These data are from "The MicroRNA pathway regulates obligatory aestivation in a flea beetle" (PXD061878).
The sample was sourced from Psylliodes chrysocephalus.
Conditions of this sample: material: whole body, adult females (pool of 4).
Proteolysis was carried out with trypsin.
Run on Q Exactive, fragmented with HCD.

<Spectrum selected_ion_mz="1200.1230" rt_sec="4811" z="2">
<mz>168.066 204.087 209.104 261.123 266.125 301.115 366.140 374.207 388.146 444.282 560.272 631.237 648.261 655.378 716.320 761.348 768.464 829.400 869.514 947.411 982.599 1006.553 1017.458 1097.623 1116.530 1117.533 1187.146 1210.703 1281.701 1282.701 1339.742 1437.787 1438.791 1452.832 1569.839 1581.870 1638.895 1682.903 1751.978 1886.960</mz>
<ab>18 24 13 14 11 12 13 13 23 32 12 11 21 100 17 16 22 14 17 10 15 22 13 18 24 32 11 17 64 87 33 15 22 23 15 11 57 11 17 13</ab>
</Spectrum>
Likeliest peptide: (+57.02)-GGESPYLGEIELDLTLPNPSLK [65%]
Annotated peaks: 261.123 (PY internal); 301.115 (b3); 374.207 (PYL internal); 388.146 (b4); 444.282 (y4); 560.272 (PYLGE internal); 648.261 (b6); 655.378 (y6); 761.348 (b7); 768.464 (y7); 869.514 (y8); 947.411 (b9); 982.599 (y9); 1006.553 (y18²⁺); 1097.623 (y10); 1210.703 (y11); 1339.742 (y12); 1452.832 (y13); 1581.870 (y14); 1638.895 (y15); 1751.978 (y16)